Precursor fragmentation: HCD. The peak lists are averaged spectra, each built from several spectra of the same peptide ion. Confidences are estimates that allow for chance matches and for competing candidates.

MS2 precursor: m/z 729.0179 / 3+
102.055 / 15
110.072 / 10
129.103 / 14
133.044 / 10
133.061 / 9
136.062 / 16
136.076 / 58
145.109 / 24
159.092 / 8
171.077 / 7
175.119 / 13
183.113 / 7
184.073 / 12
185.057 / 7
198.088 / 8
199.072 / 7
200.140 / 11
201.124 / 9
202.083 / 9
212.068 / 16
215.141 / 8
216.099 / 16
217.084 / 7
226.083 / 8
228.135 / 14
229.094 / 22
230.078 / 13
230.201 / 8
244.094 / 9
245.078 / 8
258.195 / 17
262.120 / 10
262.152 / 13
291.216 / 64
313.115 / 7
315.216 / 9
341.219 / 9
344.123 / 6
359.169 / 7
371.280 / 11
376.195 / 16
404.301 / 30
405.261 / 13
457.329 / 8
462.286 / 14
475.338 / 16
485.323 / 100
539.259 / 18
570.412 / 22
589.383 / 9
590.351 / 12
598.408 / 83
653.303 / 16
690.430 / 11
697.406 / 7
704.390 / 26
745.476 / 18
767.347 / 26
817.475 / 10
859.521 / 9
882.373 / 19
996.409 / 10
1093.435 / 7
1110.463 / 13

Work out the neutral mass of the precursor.
That works out to 2184.032 Da: (m/z − 1.00728) × 3.

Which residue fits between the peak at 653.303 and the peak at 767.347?
Spacing 114.044 -> asparagine (N), residue mass 114.043.

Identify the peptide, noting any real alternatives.
[iTRAQ4plex]-ILNIFNTDNNDNNYNSR 99%

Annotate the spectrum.
- y1, 175.119
- y2, 262.152
- y3, 376.195
- y4, 539.259
- y5, 653.303
- y6, 767.347
- y7, 882.373
- y8, 996.409
- y9, 1110.463
- b1, 258.195
- b2, 371.280
- b3, 485.323
- b4, 598.408
- b5, 745.476
- b6, 859.521
- y3-NH3, 359.169
- y9-NH3, 1093.435
- a1, 230.201
- a3, 457.329
- a4, 570.412
- internal-NS-H2O, 184.073
- internal-NT-H2O, 198.088
- internal-TD-H2O, 199.072
- internal-LN-CO, 200.140
- internal-NS, 202.083
- internal-NT, 216.099
- internal-TD, 217.084
- internal-LN, 228.135
- internal-NN, 229.094
- internal-DN, 230.078
- internal-FN, 262.120
- internal-LNI, 341.219
- internal-DNN, 344.123
- immonium Y, 136.076
- cleaved tag, 145.109

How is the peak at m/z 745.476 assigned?
Ion: b5. m/z: 745.476. Corresponds to the first 5 residues (ILNIF), charge 1+.